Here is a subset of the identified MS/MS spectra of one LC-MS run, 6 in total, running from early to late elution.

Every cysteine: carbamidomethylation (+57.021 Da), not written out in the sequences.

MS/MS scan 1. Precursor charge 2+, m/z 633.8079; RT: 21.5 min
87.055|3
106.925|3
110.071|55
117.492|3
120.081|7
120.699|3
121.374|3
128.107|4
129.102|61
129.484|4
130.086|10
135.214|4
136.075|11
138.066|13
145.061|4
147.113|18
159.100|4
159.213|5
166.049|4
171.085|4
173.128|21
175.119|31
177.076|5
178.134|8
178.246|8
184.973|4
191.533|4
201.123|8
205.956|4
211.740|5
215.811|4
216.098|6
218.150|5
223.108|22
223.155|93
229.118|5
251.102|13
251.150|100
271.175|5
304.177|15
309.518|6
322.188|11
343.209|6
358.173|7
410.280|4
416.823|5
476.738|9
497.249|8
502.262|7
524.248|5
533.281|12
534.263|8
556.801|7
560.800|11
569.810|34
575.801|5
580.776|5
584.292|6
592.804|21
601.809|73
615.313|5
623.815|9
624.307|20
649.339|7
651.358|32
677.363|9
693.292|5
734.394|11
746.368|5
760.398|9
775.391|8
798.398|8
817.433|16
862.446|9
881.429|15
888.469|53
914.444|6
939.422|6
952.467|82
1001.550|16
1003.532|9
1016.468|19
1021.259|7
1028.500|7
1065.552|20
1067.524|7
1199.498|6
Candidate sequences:
- HLAM(ox)M(ox)PHLER (confidence 0.99)
Share of listed intensity explained: 46% | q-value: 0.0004
Peak assignments: 110.071 (imm. H), 175.119 (y1), 223.155 (a2), 251.150 (b2), 304.177 (b3-H2O), 322.188 (b3), 601.809 (p-CH4SO²⁺), 651.358 (y5), 734.394 (y6-CH4SO), 798.398 (y6), 881.429 (y7-CH4SO), 952.467 (y8-CH4SO), 1016.468 (y8), 1028.500 (b9-CH4SO), 1065.552 (y9-CH4SO)

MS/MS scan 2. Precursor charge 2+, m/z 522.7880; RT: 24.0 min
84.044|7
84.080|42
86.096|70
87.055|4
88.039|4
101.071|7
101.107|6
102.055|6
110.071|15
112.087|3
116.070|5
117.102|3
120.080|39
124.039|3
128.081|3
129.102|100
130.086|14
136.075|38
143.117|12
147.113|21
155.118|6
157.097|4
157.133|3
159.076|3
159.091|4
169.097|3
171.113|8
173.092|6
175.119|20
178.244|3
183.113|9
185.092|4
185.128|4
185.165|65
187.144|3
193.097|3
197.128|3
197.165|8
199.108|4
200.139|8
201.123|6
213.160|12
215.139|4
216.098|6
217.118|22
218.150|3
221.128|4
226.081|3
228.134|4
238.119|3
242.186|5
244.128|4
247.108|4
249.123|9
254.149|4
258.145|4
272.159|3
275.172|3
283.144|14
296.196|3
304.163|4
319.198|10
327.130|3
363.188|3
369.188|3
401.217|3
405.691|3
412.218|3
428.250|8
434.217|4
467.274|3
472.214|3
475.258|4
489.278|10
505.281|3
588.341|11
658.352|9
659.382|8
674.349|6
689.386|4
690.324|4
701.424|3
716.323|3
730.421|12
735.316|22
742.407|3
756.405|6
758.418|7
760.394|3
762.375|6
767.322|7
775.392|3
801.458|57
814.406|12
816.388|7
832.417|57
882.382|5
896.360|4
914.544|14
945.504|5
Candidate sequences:
- TNQIIAEGAK (confidence 0.90)
Share of listed intensity explained: 32% | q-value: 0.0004
Peak assignments: 84.044 (imm. E-H2O), 84.080 (imm. K-NH3), 86.096 (imm. L/I), 87.055 (imm. N), 101.071 (imm. Q), 101.107 (imm. K), 102.055 (imm. E), 129.102 (y1-H2O), 130.086 (y1-NH3), 147.113 (y1), 200.139 (y2-H2O), 201.123 (y2-NH3), 216.098 (b2), 218.150 (y2), 258.145 (y3-NH3), 275.172 (y3), 327.130 (b3-NH3), 475.258 (y5), 588.341 (y6), 701.424 (y7)

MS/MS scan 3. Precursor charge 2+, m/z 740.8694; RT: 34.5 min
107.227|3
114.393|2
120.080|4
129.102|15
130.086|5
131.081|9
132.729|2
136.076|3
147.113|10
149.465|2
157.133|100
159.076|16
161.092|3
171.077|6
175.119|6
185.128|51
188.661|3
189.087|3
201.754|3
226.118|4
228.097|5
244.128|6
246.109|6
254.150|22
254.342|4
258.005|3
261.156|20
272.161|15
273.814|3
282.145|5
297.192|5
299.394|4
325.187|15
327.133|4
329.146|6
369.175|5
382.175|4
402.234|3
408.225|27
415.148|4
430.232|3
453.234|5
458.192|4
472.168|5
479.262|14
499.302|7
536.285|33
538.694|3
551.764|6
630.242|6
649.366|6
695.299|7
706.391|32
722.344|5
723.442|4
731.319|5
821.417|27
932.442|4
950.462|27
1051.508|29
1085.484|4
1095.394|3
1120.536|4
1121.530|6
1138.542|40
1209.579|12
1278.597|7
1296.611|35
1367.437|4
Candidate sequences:
- AISASTEDGLGAFNK (confidence 0.99)
Share of listed intensity explained: 81% | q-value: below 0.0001
Peak assignments: 120.080 (imm. F), 129.102 (y1-H2O), 130.086 (y1-NH3), 131.081 (int SA-CO), 147.113 (y1), 157.133 (a2), 159.076 (int SA), 161.092 (int ST-CO), 171.077 (int ST-H2O), 185.128 (b2), 189.087 (int ST), 228.097 (int SAS-H2O), 244.128 (y2-NH3), 246.109 (int SAS), 254.150 (b3-H2O), 261.156 (y2), 272.161 (b3), 325.187 (b4-H2O), 402.234 (a5), 408.225 (y3), 430.232 (b5), 479.262 (y4), 536.285 (y5), 649.366 (y6), 706.391 (y7), 821.417 (y8), 932.442 (y9-H2O), 950.462 (y9), 1051.508 (y10), 1120.536 (y11-H2O), 1138.542 (y11), 1209.579 (y12), 1278.597 (y13-H2O), 1296.611 (y13)

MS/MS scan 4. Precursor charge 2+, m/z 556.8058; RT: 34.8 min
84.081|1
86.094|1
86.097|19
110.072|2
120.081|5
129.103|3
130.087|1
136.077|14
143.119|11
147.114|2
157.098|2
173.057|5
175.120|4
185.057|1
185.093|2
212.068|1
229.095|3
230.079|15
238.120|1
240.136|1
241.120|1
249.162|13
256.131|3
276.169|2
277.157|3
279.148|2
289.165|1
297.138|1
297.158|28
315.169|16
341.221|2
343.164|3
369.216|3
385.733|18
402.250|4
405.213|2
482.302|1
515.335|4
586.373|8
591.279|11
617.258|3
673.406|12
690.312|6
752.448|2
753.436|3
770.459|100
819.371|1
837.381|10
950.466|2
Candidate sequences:
- GDGIPSAIINR (confidence 0.99)
Share of listed intensity explained: 63% | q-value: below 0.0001
Peak assignments: 86.097 (imm. L/I), 157.098 (int PS-CO), 173.057 (b2), 175.120 (y1), 185.093 (int PS), 212.068 (b3-H2O), 230.079 (b3), 238.120 (int PSA-H2O), 256.131 (int PSA), 289.165 (y2), 315.169 (a4), 341.221 (int IIN), 343.164 (b4), 369.216 (int IPSA), 385.733 (y7²⁺), 402.250 (y3), 482.302 (int PSAII), 515.335 (y4), 586.373 (y5), 673.406 (y6), 752.448 (y7-H2O), 753.436 (y7-NH3), 770.459 (y7)

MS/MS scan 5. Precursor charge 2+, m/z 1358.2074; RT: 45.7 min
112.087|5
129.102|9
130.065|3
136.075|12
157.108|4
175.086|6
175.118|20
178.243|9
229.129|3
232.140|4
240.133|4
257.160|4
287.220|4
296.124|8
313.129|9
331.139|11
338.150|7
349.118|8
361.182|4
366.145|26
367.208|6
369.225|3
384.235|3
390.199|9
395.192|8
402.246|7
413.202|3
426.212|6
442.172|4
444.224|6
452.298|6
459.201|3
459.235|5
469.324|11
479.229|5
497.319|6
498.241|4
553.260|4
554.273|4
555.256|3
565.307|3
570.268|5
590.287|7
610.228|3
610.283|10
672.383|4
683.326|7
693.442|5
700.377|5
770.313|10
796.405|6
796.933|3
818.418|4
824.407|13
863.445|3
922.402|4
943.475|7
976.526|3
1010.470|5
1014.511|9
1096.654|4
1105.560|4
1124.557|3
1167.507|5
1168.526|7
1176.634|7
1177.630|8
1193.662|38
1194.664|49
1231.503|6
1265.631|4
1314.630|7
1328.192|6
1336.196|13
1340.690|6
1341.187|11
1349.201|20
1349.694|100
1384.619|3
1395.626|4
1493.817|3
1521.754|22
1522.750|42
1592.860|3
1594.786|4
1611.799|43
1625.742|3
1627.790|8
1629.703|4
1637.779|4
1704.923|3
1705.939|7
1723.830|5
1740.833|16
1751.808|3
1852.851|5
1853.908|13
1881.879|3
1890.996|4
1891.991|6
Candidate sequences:
- RLNIPVGLTNDANAAAIGEMQYGVAR via the M+1 peak (confidence 0.90)
Share of listed intensity explained: 47%
Peak assignments: 112.087 (imm. R-NH3), 136.075 (imm. Y), 157.108 (y1-H2O), 175.118 (y1), 229.129 (y2-NH3), 367.208 (b3-NH3), 384.235 (b3), 402.246 (y4), 469.324 (a4), 497.319 (b4), 565.307 (y5), 693.442 (b6), 824.407 (y7), 1010.470 (y9), 1176.634 (b11-NH3), 1177.630 (b11-NH3 13C), 1193.662 (b11), 1194.664 (b11 13C), 1265.631 (y12), 1349.201 (p-NH3²⁺), 1349.694 (p-NH3²⁺ 13C), 1521.754 (y15), 1522.750 (y15 13C), 1704.923 (b17), 1705.939 (b17 13C), 1890.996 (b19), 1891.991 (b19 13C)

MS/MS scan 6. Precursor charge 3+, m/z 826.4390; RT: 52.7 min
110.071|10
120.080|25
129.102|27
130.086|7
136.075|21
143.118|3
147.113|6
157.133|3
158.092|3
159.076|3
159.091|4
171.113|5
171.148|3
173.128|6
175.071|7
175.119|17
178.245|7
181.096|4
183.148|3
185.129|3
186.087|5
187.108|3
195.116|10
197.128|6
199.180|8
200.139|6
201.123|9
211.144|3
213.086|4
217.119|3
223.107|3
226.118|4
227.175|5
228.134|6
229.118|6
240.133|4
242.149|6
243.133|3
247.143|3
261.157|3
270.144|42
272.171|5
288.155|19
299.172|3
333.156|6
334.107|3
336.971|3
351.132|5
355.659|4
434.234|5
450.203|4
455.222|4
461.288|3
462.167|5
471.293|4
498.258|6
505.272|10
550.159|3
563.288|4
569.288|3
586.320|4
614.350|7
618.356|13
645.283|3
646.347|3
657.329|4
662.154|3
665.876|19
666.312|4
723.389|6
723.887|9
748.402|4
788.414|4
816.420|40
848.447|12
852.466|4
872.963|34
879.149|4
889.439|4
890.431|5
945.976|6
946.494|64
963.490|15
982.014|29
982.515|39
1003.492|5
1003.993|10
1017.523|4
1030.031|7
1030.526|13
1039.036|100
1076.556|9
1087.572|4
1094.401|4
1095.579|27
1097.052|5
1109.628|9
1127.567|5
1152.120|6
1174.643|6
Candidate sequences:
- SSLINAFIGEDRNIVTEIAGTTR (confidence 0.99)
Share of listed intensity explained: 67% | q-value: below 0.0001
Peak assignments: 120.080 (imm. F), 143.118 (int IG-CO), 157.133 (int IA-CO), 158.092 (y1-NH3), 159.076 (int GT), 171.113 (int IG), 173.128 (int SL-CO), 175.071 (b2), 175.119 (y1), 185.129 (int IA), 186.087 (int NA), 199.180 (int LI-CO), 200.139 (int IN-CO), 201.123 (int SL), 227.175 (int LI), 228.134 (int IN), 242.149 (int IAG), 243.133 (int EI), 261.157 (int FI), 270.144 (b3-H2O), 288.155 (b3), 299.172 (int INA), 333.156 (int NAF), 434.234 (y4), 498.258 (b5-NH3), 505.272 (y5), 569.288 (b6-NH3), 586.320 (b6), 618.356 (y6), 665.876 (y12²⁺), 723.389 (y13²⁺), 723.887 (y13²⁺ 13C), 816.420 (y15²⁺), 848.447 (y8), 872.963 (y16²⁺), 946.494 (y17²⁺), 982.014 (y18²⁺), 982.515 (y18²⁺ 13C), 1030.031 (y19-H2O²⁺), 1030.526 (y19-NH3²⁺), 1039.036 (y19²⁺), 1095.579 (y20²⁺), 1174.643 (y11)

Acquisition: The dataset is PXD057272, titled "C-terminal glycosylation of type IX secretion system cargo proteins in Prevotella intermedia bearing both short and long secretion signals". Sample from Prevotella intermedia ATCC 25611 = DSM 20706. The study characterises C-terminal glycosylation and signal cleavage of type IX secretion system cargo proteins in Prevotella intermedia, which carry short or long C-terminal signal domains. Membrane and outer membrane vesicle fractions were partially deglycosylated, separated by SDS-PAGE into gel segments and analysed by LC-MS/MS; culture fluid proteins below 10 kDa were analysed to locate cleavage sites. The sample: strain: ATCC 25611; medium: brain-heart infusion and tryptic soy broth with hemin, vitamin K and cysteine; time: 24 h growth. Protease: trypsin. Mass spectrometer: Orbitrap Fusion Lumos.